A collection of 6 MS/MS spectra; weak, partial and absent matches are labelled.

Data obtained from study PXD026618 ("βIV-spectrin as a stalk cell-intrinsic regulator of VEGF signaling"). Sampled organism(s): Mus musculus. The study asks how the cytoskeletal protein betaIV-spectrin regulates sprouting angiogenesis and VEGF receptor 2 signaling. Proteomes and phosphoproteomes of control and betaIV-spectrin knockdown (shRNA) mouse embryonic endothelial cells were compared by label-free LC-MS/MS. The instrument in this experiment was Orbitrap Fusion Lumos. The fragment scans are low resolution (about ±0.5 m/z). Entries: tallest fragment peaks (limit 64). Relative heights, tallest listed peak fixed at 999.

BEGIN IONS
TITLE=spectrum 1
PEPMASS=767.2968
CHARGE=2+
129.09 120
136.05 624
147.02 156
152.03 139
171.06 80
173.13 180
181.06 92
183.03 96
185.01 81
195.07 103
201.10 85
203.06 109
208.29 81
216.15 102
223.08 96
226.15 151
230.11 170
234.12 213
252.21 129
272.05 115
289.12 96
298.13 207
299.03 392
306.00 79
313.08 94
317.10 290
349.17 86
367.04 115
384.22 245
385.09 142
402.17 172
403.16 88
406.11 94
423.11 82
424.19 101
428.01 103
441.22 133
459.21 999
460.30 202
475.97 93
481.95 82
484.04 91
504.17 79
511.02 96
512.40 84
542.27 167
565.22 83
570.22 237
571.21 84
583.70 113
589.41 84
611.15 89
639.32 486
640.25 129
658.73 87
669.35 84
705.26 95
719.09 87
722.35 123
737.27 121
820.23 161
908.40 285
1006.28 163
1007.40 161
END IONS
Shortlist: {"GGDSIGET[Phospho]PT[Phospho]PGASK": "good, 95%"}
Intensity explained: 40%
Cleavages seen: 7 of 14
Stretches of unproven order: G1-D3, I5-T8, P11-A13
Fragment annotation:
m/z 129.09: y1-H2O
m/z 147.02: y1
m/z 216.15: y2-H2O
m/z 230.11: b3
m/z 234.12: y2
m/z 289.12: a4
m/z 299.03: b4-H2O
m/z 317.10: b4
m/z 402.17: a5
m/z 441.22: y5-H2O
m/z 459.21: y5
m/z 460.30: y5 isotope
m/z 504.17: y10-H3PO4 2+
m/z 542.27: y6-H3PO4
m/z 639.32: y7-H3PO4
m/z 640.25: y6
m/z 737.27: y7

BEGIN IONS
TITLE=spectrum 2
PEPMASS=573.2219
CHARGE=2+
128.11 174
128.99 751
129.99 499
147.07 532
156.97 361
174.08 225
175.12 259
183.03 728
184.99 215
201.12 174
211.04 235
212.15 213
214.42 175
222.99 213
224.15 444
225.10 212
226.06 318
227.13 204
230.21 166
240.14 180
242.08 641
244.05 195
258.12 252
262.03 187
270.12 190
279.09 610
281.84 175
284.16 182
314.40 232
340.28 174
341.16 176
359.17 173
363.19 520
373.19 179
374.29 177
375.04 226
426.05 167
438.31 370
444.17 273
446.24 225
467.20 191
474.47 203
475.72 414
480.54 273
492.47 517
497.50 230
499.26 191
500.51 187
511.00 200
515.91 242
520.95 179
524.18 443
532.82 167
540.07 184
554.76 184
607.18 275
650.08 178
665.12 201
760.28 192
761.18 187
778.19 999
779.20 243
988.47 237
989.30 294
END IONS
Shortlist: {"SS[Phospho]LGNDETDK": "tentative, 55%", "S[Phospho]SLGNDETDK": "tentative, 45%"}
These differ only in where the modification sits.
Fragment annotation under the best match:
m/z 128.99: y1-H2O
m/z 147.07: y1
m/z 156.97: b2-H3PO4
m/z 244.05: y2-H2O
m/z 262.03: y2
m/z 270.12: b3-H3PO4
m/z 363.19: y3
m/z 446.24: y8 2+
m/z 524.18: prec-H3PO4 2+
m/z 607.18: y5
m/z 760.28: y7-H2O
m/z 778.19: y7
m/z 779.20: y7 isotope

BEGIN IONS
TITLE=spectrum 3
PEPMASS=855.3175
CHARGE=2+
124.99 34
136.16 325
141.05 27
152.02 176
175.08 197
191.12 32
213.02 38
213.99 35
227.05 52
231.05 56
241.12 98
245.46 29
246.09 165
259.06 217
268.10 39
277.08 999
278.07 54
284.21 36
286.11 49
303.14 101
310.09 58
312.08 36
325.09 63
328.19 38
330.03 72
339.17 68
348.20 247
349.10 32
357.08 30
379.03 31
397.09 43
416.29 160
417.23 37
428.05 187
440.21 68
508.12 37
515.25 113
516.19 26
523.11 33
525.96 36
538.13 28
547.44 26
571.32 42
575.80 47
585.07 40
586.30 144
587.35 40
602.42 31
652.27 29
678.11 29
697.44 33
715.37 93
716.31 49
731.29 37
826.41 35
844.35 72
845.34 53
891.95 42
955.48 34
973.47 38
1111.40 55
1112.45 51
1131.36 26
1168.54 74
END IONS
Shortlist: {"EES[Phospho]GSS[Phospho]EEEAVLQR": "tentative, 45%", "EES[Phospho]GS[Phospho]SEEEAVLQR": "speculative, 35%", "EESGS[Phospho]S[Phospho]EEEAVLQR": "speculative, 15%"}
These differ only in where the modification sits.
Fragment annotation under the best match:
m/z 175.08: y1
m/z 231.05: a2
m/z 241.12: b2-H2O
m/z 259.06: b2
m/z 286.11: y2-NH3
m/z 303.14: y2
m/z 328.19: b3-H3PO4
m/z 416.29: y3
m/z 417.23: y3 isotope
m/z 515.25: y4
m/z 516.19: y4 isotope
m/z 586.30: y5
m/z 587.35: y5 isotope
m/z 697.44: y6-H2O
m/z 715.37: y6
m/z 716.31: y6 isotope
m/z 826.41: y7-H2O
m/z 844.35: y7
m/z 955.48: y8-H2O
m/z 973.47: y8

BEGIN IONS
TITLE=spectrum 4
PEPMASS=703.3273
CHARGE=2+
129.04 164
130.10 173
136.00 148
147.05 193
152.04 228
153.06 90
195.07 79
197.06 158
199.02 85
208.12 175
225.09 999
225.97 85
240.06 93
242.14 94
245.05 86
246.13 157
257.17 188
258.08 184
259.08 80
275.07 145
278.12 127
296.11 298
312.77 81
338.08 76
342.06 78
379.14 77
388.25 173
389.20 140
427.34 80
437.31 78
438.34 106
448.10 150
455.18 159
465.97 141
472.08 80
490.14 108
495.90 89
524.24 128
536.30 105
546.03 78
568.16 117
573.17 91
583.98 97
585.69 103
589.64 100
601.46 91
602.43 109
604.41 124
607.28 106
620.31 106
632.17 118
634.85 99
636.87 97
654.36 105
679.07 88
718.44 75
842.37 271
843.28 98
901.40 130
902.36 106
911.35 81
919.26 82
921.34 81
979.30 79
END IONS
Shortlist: {"SHATS[Phospho]PGSNVIQK": "good, 90%", "SHAT[Phospho]SPGSNVIQK": "speculative, 10%"}
These differ only in where the modification sits.
Intensity explained: 39%
Cleavages seen: 8 of 12
Stretches of unproven order: S1-H2, T4-S5, P6-S8
Fragment annotation under the best match:
m/z 129.04: y1-H2O
m/z 147.05: y1
m/z 197.06: a2
m/z 225.09: b2
m/z 257.17: y2-H2O
m/z 275.07: y2
m/z 278.12: b3-H2O
m/z 296.11: b3
m/z 379.14: b4-H2O
m/z 388.25: y3
m/z 546.03: b5-H2O
m/z 601.46: y5
m/z 620.31: b7-H3PO4
m/z 654.36: prec-H3PO4 2+
m/z 842.37: y8
m/z 843.28: y8 isotope
m/z 919.26: b9

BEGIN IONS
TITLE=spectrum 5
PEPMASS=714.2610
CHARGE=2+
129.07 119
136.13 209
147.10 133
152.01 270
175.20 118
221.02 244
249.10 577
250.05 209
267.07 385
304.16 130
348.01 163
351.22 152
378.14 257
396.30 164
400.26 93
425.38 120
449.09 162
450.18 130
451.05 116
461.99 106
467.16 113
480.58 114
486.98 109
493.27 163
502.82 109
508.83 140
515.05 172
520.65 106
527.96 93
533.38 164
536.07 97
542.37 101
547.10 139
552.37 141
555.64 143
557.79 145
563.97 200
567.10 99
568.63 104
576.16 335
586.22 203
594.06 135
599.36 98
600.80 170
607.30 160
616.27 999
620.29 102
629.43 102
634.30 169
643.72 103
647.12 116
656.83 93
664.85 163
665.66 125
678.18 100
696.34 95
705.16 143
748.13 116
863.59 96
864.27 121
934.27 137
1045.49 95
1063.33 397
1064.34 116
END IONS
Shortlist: {"EHEADT[Phospho]ANMSDK": "good, 95%", "EHEADTANMS[Phospho]DK": "speculative, 5%"}
These differ only in where the modification sits.
Intensity explained: 29%
Cleavages seen: 5 of 11
Stretches of unproven order: E1-H2, D5-A7, N8-D11
Fragment annotation under the best match:
m/z 129.07: y1-H2O
m/z 147.10: y1
m/z 249.10: b2-H2O
m/z 267.07: b2
m/z 378.14: b3-H2O
m/z 396.30: b3
m/z 449.09: b4-H2O
m/z 467.16: b4
m/z 576.16: y5-H2O
m/z 594.06: y5
m/z 705.16: prec-H2O 2+
m/z 934.27: y9-H3PO4
m/z 1063.33: y10-H3PO4
m/z 1064.34: y10-H3PO4 isotope

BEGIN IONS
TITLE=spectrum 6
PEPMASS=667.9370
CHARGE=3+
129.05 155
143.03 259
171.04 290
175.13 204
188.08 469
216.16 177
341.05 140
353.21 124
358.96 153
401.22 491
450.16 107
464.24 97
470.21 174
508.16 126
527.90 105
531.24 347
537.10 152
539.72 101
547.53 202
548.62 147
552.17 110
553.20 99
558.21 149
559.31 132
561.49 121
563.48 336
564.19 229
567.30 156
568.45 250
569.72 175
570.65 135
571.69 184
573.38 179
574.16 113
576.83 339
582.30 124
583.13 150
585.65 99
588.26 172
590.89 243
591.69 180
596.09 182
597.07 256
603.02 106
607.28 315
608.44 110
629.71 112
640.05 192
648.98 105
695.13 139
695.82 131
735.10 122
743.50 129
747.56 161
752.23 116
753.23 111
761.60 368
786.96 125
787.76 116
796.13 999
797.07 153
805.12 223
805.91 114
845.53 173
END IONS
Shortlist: {"NTPSQHSHS[Phospho]IQHS[Phospho]PER": "fair, 70%", "NTPS[Phospho]QHSHSIQHS[Phospho]PER": "speculative, 15%", "NTPSQHS[Phospho]HSIQHS[Phospho]PER": "speculative, 10%"}
These differ only in where the modification sits.
Fragment annotation under the best match:
m/z 175.13: y1
m/z 188.08: a2
m/z 216.16: b2
m/z 401.22: y3
m/z 470.21: y4-H3PO4
m/z 607.28: y5-H3PO4
m/z 608.44: y5-H3PO4 isotope
m/z 752.23: b7 or b13-H3PO4 2+
m/z 845.53: y13 2+